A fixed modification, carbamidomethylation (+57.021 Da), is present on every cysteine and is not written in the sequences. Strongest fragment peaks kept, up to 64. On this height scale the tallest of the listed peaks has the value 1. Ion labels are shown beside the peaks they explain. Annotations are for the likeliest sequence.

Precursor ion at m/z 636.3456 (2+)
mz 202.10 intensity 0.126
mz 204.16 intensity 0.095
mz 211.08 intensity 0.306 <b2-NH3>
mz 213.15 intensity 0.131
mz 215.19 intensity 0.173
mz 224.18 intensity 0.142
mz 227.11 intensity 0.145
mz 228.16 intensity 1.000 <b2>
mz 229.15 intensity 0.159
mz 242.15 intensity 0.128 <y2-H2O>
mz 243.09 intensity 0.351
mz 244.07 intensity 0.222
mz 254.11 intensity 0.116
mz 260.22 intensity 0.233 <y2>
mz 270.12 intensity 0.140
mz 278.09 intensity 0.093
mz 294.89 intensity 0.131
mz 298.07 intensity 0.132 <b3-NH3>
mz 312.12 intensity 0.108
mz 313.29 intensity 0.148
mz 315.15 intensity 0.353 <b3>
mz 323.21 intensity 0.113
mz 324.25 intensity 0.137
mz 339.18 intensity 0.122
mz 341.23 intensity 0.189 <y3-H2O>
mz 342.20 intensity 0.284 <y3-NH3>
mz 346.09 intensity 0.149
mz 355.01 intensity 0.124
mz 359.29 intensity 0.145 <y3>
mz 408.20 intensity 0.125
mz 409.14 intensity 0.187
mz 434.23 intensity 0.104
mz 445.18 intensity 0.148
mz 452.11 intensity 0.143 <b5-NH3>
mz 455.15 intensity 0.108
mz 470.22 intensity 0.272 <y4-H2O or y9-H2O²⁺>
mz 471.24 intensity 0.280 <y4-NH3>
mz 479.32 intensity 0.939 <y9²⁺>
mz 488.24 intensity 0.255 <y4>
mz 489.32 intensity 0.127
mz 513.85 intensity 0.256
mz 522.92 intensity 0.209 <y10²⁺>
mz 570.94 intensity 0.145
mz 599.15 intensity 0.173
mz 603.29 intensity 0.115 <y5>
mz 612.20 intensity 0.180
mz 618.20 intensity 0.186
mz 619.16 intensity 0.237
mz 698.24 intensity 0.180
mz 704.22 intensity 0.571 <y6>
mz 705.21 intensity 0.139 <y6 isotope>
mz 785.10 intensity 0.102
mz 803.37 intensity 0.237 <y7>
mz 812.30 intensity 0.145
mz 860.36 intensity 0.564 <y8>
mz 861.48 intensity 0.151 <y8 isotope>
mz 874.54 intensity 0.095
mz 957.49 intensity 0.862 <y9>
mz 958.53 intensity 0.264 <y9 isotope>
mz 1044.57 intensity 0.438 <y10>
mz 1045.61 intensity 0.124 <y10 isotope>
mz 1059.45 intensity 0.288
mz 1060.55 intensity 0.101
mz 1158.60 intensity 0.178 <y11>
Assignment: INSPGVTDEVLK, 50% or LNSPGVTDEVLK, 50%
These differ only by I and L, which have the same mass.
Precursor neutral mass: 1270.677 Da

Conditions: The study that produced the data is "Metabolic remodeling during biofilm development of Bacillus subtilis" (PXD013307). Sample organism: Bacillus subtilis subsp. subtilis NCIB 3610 = ATCC 6051 = DSM 10. Sample details: strain: NCIB 3610; material: pellicle biofilm cells; time: 32 h. Digested with trypsin. Spectra were acquired by HCD fragmentation. Expect fragment mass errors of up to 0.5 m/z.